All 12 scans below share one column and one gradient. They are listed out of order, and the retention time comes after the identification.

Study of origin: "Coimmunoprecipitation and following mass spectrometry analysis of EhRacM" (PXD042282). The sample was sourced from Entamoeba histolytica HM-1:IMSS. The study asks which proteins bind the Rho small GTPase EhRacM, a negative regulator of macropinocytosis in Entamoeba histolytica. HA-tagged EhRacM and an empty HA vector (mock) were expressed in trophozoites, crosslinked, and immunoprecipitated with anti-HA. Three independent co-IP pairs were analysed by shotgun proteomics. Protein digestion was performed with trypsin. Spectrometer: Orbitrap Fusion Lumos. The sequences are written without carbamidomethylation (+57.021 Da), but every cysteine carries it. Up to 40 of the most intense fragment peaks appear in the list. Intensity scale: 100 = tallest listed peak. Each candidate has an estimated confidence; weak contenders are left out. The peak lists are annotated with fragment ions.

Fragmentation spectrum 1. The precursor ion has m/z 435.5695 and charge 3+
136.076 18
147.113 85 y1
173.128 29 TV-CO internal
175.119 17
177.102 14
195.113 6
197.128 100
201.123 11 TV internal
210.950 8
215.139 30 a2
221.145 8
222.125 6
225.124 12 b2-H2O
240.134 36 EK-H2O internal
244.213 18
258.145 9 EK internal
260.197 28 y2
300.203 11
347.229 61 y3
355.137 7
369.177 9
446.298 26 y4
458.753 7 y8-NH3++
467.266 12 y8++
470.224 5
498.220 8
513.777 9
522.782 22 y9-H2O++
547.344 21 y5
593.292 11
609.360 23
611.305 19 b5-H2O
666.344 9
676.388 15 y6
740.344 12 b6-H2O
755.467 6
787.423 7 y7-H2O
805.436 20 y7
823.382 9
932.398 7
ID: EIEKEETVSIK
Confidence: 99%
Eluted at 34.2 min

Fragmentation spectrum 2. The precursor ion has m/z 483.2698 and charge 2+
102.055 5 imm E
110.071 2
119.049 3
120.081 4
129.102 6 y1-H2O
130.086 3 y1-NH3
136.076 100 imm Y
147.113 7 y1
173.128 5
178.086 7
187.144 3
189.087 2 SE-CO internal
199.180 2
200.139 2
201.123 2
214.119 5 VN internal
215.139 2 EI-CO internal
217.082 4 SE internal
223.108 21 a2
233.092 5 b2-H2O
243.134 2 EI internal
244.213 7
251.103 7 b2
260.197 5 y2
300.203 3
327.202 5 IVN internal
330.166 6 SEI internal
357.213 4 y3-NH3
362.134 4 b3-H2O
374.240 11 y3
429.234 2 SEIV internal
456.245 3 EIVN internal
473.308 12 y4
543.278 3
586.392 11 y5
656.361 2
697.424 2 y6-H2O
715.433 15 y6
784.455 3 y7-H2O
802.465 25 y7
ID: YSEIVNIK
Confidence: 99%
Eluted at 47.8 min

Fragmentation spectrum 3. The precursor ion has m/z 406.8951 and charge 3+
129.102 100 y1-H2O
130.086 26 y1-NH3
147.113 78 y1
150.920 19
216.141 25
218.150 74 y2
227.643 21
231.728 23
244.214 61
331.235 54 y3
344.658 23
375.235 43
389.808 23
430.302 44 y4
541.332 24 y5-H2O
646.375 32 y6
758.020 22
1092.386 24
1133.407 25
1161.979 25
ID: KQTQSSEVLAK
Confidence: 99%
Eluted at 20.0 min

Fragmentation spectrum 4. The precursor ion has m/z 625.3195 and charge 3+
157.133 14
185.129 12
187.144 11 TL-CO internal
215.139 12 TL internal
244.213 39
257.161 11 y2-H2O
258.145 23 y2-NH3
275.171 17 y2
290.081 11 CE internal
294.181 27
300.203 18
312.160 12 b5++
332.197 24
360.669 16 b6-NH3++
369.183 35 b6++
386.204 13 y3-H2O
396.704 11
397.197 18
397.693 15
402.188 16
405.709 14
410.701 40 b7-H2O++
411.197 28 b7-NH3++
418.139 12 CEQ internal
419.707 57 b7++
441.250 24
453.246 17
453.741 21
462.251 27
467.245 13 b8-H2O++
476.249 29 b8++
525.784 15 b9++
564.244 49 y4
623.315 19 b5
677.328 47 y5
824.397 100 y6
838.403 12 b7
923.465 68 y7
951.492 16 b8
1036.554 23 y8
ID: KIEDHNTLVFLCEQK
Confidence: 99%
Eluted at 54.2 min

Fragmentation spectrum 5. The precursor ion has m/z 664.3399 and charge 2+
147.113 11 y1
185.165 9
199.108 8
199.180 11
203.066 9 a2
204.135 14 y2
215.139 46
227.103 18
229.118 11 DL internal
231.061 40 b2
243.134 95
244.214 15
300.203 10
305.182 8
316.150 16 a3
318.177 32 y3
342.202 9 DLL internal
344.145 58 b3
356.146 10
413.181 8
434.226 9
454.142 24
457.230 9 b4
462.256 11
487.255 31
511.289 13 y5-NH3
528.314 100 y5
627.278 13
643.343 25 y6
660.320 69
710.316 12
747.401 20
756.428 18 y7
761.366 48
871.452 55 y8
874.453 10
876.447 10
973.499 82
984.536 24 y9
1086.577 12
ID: DDLLDIDPLNGK
Confidence: 99%
Probable co-eluting peptide: LEIPEWVDTVK (2+), giving b2 243.134, y4 462.256, y6 747.401, y7 876.447, y8 973.499, y9 1086.577
Eluted at 74.2 min

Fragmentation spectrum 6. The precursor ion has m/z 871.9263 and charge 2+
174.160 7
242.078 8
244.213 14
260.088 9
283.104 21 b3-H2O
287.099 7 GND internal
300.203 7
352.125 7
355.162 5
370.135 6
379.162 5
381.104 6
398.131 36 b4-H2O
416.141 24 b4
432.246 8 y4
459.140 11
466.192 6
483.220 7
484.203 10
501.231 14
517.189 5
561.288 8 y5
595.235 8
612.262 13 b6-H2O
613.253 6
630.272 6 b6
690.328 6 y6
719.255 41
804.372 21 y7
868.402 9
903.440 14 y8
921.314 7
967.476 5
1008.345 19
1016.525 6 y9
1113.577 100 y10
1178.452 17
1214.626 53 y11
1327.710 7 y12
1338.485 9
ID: EGNDITPLVNEEGEVK
Confidence: 99%
Eluted at 55.8 min

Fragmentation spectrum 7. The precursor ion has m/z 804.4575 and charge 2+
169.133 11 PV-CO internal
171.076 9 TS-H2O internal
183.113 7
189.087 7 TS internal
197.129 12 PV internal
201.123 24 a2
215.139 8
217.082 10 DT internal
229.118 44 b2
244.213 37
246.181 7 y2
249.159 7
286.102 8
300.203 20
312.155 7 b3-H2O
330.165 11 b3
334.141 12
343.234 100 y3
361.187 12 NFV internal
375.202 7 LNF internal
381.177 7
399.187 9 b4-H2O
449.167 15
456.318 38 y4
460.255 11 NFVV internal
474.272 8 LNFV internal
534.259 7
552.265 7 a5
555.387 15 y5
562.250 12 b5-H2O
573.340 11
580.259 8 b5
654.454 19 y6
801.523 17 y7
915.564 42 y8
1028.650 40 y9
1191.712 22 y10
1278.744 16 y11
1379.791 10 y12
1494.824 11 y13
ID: IDTSYLNFVVLPVK
Confidence: 99%
Eluted at 85.0 min

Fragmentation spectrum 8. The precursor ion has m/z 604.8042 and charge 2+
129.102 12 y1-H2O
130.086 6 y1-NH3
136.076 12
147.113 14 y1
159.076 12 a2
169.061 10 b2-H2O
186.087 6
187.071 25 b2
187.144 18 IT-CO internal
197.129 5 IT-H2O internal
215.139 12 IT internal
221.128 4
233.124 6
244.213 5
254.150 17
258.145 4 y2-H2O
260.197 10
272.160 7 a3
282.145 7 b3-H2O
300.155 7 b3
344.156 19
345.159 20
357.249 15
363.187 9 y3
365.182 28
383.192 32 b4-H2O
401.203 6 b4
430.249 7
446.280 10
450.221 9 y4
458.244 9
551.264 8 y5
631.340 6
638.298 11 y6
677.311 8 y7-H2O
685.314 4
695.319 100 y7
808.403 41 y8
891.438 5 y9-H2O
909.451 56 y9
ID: EGITLGSTSSEK
Confidence: 99%
Eluted at 38.9 min

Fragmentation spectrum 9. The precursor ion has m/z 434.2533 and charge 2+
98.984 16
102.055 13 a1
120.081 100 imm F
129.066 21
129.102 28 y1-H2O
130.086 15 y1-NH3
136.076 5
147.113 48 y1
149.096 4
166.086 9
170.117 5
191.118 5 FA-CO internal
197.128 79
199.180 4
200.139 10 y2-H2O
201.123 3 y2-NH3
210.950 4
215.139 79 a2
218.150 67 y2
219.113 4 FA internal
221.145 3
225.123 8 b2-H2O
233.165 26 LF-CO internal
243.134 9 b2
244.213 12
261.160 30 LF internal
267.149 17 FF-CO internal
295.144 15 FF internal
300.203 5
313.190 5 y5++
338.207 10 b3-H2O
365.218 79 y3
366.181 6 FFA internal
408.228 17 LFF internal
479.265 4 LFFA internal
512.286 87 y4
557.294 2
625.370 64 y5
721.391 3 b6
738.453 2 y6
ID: EILFFAK
Confidence: 90%
Alternatives: ELLFFAK, 5%
Eluted at 68.5 min

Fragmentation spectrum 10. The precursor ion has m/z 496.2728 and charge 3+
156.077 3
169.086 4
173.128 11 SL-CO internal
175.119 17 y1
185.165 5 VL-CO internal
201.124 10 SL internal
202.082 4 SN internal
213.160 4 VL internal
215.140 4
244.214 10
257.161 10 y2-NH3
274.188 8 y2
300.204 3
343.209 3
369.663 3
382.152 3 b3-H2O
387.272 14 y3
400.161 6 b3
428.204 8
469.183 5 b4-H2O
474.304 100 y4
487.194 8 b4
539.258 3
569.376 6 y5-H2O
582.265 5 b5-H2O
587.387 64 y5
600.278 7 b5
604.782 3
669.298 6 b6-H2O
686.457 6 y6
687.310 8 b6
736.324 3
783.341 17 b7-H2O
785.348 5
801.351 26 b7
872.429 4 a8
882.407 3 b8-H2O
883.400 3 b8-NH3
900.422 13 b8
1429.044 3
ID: FDHSLSNVLSLVR
Confidence: 99%
Eluted at 72.5 min

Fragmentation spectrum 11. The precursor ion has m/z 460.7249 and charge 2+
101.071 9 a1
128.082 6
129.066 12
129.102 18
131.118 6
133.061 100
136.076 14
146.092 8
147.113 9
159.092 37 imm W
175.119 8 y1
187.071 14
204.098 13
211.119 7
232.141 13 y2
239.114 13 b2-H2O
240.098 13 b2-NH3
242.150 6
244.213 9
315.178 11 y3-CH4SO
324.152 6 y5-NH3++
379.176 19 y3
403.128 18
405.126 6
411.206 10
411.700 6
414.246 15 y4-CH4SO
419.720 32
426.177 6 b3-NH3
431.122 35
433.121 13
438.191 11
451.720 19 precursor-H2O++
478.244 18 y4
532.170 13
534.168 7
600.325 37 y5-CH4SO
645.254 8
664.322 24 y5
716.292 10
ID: QQWVM(ox)GR
Confidence: 99%
Eluted at 31.6 min

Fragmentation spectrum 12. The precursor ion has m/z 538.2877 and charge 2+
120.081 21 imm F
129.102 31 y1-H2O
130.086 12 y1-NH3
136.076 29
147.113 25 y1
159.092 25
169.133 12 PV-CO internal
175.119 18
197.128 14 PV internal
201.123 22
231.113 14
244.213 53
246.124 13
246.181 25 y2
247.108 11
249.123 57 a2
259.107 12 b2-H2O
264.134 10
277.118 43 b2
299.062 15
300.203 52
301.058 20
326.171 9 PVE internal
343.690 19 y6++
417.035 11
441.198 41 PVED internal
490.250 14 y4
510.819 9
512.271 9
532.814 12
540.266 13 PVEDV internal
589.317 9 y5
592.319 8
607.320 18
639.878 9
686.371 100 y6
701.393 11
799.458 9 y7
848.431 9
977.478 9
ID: EFIPVEDVK
Confidence: 99%
Eluted at 56.9 min